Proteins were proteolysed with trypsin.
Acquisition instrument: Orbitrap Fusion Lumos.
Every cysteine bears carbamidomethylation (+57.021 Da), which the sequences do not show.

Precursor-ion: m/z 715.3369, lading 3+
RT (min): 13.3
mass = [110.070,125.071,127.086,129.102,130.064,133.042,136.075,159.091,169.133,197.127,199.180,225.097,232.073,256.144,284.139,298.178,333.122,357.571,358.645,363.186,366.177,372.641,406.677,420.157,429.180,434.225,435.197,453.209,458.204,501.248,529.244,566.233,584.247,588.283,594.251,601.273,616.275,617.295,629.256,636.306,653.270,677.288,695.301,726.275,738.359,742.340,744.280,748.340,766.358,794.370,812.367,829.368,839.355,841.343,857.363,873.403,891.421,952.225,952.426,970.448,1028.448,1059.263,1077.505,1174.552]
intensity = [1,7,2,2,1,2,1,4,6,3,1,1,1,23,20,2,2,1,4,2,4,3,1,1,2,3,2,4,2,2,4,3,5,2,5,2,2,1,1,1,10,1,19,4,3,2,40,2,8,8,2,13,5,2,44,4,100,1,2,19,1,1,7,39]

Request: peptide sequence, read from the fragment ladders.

The precursor sits at m/z 715.3369 with charge 3+, so the neutral mass is 2142.989 Da.

Series: y; read from: C-terminus; start: water plus a proton (19.018):
y 363.186: +344.168 = unidentified residues
y 434.225: +71.039 = A
y 594.251: +160.026 = C(+57.02)
y 695.301: +101.050 = T
y 794.370: +99.069 = V
y 891.421: +97.051 = P
y 1077.505: +186.084 = W
y 1174.552: +97.047 = P
Spacing between the final y ion and MH+: 969.44 = unidentified residues

Take a proton (1.007) as the start and read the b series from the N-terminus:
b 366.177: +365.170 = unidentified residues
b 453.209: +87.032 = S
b 584.247: +131.038 = M
b 744.280: +160.033 = C(+57.02)
b 857.363: +113.083 = L/I
b 970.448: +113.085 = L/I

These singly charged ions give only part of the sequence: <365.170>SMCLLPWPVTCA<344.168>. L = Leu or Ile.

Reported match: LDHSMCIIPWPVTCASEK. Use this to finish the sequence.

365.170 Da is LDH, whose residues add up to 365.170.
344.168 Da is SEK, whose residues add up to 344.170.
Its calculated mass is 2142.990 Da, and the precursor gives 2142.989.

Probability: 99%
Ion assignments:
110.070,imm H
129.102,y1-H2O
133.042,imm C(cam)
159.091,imm W
169.133,internal PV-CO
197.127,internal PV
225.097,internal HS
232.073,internal CA
256.144,internal PW-CO
284.139,internal PW
298.178,internal PVT
333.122,internal TCA
363.186,y3
366.177,b3
372.641,b6++
420.157,internal TCAS
429.180,b7++
434.225,y4
435.197,b4-H2O
453.209,b4
458.204,internal PVTC
529.244,internal PVTCA
566.233,b5-H2O
584.247,b5
594.251,y5
616.275,internal PVTCAS
677.288,y6-H2O
695.301,y6
726.275,b6-H2O
744.280,b6
794.370,y7
829.368,a7
839.355,b7-H2O
857.363,b7
873.403,y8-H2O
891.421,y8
952.426,b8-H2O
970.448,b8
1077.505,y9
1174.552,y10